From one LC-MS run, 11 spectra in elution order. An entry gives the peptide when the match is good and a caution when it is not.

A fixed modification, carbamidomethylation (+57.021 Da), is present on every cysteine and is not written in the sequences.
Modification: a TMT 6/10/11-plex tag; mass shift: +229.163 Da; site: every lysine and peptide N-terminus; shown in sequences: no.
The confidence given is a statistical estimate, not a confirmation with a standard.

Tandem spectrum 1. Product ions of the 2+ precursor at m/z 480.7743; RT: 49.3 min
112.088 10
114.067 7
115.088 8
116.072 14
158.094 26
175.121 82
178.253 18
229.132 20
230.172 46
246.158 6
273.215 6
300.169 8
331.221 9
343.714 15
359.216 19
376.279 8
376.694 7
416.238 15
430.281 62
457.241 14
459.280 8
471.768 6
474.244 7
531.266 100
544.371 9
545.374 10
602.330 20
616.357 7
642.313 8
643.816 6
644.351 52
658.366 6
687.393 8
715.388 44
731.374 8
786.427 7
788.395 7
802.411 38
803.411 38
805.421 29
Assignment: Q(deam)GDLAAR
Posterior probability: 99%
Annotation: 531.266 -> b3 | 175.121 -> y1 | 430.281 -> y4 | 644.351 -> b4 | 230.172 -> intact tag | 715.388 -> b5 | 158.094 -> y1-17 | 229.132 -> y2-17 | 602.330 -> y6 | 359.216 -> b1 | 416.238 -> b2 | 112.088 -> R-17 immonium | 331.221 -> a1 | 687.393 -> a5 | 300.169 -> y3-17 | 786.427 -> b6 | 616.357 -> a4 | 246.158 -> y2 | 471.768 -> p-18^2

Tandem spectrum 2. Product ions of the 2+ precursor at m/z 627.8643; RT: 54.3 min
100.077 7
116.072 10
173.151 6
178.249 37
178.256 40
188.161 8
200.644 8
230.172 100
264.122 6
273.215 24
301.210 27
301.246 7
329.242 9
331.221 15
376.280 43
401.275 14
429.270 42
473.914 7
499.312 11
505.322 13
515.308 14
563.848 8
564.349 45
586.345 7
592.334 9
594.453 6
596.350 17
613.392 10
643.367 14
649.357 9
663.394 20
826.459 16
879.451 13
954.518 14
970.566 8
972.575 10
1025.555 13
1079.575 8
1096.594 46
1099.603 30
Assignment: AQYGTEK
Posterior probability: 99%
Annotation: 230.172 -> intact tag | 376.280 -> y1 | 429.270 -> b2 | 301.210 -> b1 | 273.215 -> a1 | 663.394 -> y4 | 826.459 -> y5 | 954.518 -> y6 | 401.275 -> a2 | 505.322 -> y2 | 879.451 -> b6 | 592.334 -> b3 | 649.357 -> b4

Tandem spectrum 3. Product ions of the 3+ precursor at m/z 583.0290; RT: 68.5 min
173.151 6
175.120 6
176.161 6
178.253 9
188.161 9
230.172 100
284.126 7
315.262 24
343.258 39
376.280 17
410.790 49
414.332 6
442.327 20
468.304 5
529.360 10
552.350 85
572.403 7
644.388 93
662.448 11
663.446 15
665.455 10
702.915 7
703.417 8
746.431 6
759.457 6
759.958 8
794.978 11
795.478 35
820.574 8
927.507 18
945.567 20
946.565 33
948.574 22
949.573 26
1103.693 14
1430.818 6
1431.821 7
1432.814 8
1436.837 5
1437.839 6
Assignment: LVSDPADSKK
Posterior probability: 99%
Annotation: 230.172 -> intact tag | 644.388 -> b4 | 552.350 -> y6^2 | 410.790 -> y3^2 | 343.258 -> b1 | 315.262 -> a1 | 442.327 -> b2 | 927.507 -> b7 | 376.280 -> y1 | 1103.693 -> y6 | 529.360 -> b3 | 820.574 -> y3 | 703.417 -> y9^2+i | 702.915 -> y9^2 | 284.126 -> int(DPA) | 414.332 -> a2 | 468.304 -> y4^2

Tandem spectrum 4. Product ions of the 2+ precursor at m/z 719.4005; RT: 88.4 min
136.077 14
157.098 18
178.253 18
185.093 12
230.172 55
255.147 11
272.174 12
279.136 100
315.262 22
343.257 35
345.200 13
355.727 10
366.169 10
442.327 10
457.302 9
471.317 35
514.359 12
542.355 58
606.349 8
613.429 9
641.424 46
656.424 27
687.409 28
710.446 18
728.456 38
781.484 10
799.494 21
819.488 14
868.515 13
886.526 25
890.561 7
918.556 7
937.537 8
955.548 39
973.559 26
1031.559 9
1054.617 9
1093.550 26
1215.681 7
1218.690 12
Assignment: IQAVSASSVSPY
Posterior probability: 99%
Annotation: 279.136 -> y2 | 542.355 -> b3 | 230.172 -> intact tag | 641.424 -> b4 | 955.548 -> b8-18 | 728.456 -> b5 | 343.257 -> b1 | 471.317 -> b2 | 973.559 -> b8 | 886.526 -> b7 | 315.262 -> a1 | 799.494 -> b6 | 710.446 -> b5-18 | 157.098 -> int(SP-28) | 136.077 -> Y immonium | 868.515 -> b7-18 | 514.359 -> a3 | 185.093 -> int(SP) | 366.169 -> y3 | 781.484 -> b6-18 | 1054.617 -> b9-18 | 613.429 -> a4

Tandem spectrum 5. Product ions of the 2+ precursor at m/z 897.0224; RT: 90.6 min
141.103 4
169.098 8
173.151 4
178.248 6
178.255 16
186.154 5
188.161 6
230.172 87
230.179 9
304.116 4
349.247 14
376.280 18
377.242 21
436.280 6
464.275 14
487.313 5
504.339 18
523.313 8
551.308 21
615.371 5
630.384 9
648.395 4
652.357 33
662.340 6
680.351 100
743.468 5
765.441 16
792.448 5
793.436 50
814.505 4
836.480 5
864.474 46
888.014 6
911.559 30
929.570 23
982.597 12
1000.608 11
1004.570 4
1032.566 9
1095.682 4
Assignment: unassigned

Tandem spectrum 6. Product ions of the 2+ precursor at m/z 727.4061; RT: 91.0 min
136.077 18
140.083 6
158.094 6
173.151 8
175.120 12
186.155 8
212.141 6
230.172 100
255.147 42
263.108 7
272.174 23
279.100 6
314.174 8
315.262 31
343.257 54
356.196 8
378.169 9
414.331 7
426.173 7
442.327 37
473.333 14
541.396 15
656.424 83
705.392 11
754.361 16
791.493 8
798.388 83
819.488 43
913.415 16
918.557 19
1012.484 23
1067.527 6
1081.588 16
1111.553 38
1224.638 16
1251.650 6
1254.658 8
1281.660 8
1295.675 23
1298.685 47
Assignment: LVVDYVM(diox)TPR
Posterior probability: 90%
Annotation: 230.172 -> intact tag | 798.388 -> y6 | 656.424 -> b4 | 343.257 -> b1 | 819.488 -> b5 | 255.147 -> y2-17 | 1111.553 -> y9 | 442.327 -> b2 | 315.262 -> a1 | 1012.484 -> y8 | 272.174 -> y2 | 918.557 -> b6 | 136.077 -> Y immonium | 913.415 -> y7 | 1081.588 -> b7 | 541.396 -> b3 | 175.120 -> y1 | 378.169 -> int(VDY) | 791.493 -> a5 | 356.196 -> y3-17 | 314.174 -> int(VVD) | 414.331 -> a2 | 263.108 -> int(VM(diox)) | 426.173 -> int(YVM(diox)) | 158.094 -> y1-17 | 279.100 -> int(DY)

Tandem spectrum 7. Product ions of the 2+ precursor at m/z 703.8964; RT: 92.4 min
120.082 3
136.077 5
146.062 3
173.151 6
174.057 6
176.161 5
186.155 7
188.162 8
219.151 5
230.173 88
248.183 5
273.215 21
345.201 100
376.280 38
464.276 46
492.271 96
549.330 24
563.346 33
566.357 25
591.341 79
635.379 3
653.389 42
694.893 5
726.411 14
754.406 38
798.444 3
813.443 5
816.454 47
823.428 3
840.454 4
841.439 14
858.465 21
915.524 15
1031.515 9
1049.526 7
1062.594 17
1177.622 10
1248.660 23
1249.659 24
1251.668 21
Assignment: DFVYSW(kyn)K
Posterior probability: 90%
Annotation: 345.201 -> b1 | 492.271 -> b2 | 230.173 -> intact tag | 591.341 -> b3 | 816.454 -> y4 | 464.276 -> a2 | 653.389 -> y3 | 754.406 -> b4 | 376.280 -> y1 | 563.346 -> a3 | 566.357 -> y2 | 549.330 -> y2-17 | 1062.594 -> y6 | 915.524 -> y5 | 726.411 -> a4 | 841.439 -> b5 | 1031.515 -> b6 | 813.443 -> a5 | 136.077 -> Y immonium | 694.893 -> p-18^2 | 635.379 -> y3-18 | 823.428 -> b5-18 | 120.082 -> F immonium | 798.444 -> y4-18

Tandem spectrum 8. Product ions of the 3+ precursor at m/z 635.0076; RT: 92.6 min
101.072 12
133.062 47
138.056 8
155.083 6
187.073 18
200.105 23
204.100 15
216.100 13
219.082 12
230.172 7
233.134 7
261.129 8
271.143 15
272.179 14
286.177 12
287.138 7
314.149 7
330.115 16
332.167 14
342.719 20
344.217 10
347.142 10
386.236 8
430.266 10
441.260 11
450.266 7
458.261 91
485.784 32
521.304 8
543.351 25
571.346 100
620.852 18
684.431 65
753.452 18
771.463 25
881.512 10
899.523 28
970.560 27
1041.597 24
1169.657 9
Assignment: NNILSQAAQAM(ox)LAQAN
Posterior probability: 99%
Annotation: 571.346 -> b3 | 458.261 -> b2 | 684.431 -> b4 | 133.062 -> y1 | 899.523 -> b6 | 970.560 -> b7 | 543.351 -> a3 | 771.463 -> b5 | 1041.597 -> b8 | 200.105 -> int(QA) | 753.452 -> b5-18 | 187.073 -> y2-17 | 204.100 -> y2 | 271.143 -> int(QAA) | 332.167 -> int(AM(ox)L) | 216.100 -> int(SQ) | 219.082 -> int(AM(ox)) | 101.072 -> Q immonium | 347.142 -> int(QAM(ox)) | 430.266 -> a2 | 344.217 -> b1 | 881.512 -> b6-18 | 1169.657 -> b9 | 261.129 -> int(M(ox)L) | 230.172 -> intact tag | 233.134 -> int(M(ox)L-28) | 314.149 -> y3-18 | 287.138 -> int(SQA)

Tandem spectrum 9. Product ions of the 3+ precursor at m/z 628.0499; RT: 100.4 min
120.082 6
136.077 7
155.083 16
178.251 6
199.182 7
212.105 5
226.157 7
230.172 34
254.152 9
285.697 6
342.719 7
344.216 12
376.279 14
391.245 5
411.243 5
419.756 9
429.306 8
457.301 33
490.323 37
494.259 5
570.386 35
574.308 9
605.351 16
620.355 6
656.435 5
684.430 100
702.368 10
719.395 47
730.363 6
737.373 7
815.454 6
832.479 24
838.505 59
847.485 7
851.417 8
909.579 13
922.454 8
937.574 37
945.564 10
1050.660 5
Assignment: NLLNPGVIINDNK
Posterior probability: 99%
Annotation: 684.430 -> b4 | 838.505 -> b6 | 719.395 -> y4 | 490.323 -> y2 | 937.574 -> b7 | 570.386 -> b3 | 230.172 -> intact tag | 457.301 -> b2 | 832.479 -> y5 | 605.351 -> y3 | 155.083 -> int(PG) | 376.279 -> y1 | 909.579 -> a7 | 344.216 -> b1 | 945.564 -> y6 | 702.368 -> y4-17 | 254.152 -> int(PGV) | 429.306 -> a2 | 815.454 -> y5-17 | 656.435 -> a4 | 212.105 -> int(NP) | 1050.660 -> b8

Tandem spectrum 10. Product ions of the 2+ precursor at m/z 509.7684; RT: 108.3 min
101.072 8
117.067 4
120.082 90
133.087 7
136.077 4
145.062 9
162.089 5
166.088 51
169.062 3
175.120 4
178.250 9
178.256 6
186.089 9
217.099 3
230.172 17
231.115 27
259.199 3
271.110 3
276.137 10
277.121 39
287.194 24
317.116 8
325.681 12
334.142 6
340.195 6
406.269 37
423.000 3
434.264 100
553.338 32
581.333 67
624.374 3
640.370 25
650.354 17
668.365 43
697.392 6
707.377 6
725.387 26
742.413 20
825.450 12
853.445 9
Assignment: GFFSGQF
Posterior probability: 99%
Annotation: 434.264 -> b2 | 120.082 -> F immonium | 581.333 -> b3 | 166.088 -> y1 | 668.365 -> b4 | 277.121 -> y2-17 | 406.269 -> a2 | 553.338 -> a3 | 725.387 -> b5 | 640.370 -> a4 | 287.194 -> b1 | 230.172 -> intact tag | 650.354 -> b4-18 | 825.450 -> a6 | 276.137 -> y2-18 | 853.445 -> b6 | 145.062 -> int(SG) | 186.089 -> int(GQ) | 101.072 -> Q immonium | 707.377 -> b5-18 | 697.392 -> a5 | 334.142 -> y3-17 | 117.067 -> int(SG-28) | 259.199 -> a1

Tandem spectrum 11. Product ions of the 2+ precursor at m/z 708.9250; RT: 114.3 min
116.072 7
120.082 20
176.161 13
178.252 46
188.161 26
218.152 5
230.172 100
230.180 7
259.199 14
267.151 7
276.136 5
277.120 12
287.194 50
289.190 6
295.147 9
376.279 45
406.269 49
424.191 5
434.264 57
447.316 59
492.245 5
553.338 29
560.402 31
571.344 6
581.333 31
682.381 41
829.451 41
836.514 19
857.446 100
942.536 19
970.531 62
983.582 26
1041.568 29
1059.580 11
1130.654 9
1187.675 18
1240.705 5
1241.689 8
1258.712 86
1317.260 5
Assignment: GFFQ(deam)FIAK
Posterior probability: 98%
Annotation: 230.172 -> intact tag | 857.446 -> b5 | 970.531 -> b6 | 447.316 -> y2 | 434.264 -> b2 | 287.194 -> b1 | 406.269 -> a2 | 376.279 -> y1 | 829.451 -> a5 | 560.402 -> y3 | 581.333 -> b3 | 1041.568 -> b7 | 553.338 -> a3 | 983.582 -> y6 | 120.082 -> F immonium | 836.514 -> y5 | 942.536 -> a6 | 259.199 -> a1 | 277.120 -> int(FQ(deam)) | 1130.654 -> y7 | 295.147 -> int(FF) | 267.151 -> int(FF-28) | 424.191 -> int(FFQ(deam))

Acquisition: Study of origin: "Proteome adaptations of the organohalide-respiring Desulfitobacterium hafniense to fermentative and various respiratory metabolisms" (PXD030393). The biological source of the sample is Desulfitobacterium hafniense DCB-2. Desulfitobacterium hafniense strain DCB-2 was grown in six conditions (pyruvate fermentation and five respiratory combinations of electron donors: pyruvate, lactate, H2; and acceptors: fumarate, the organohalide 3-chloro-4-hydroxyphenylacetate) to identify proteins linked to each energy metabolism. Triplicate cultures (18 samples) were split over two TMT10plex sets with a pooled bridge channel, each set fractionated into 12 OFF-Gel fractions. Recorded for this sample: strain: DCB-2; material: cells; extract: OFF-Gel peptide fraction; fraction: 06. Digestion: trypsin. Fragmentation: HCD; instrument: Orbitrap Fusion Lumos.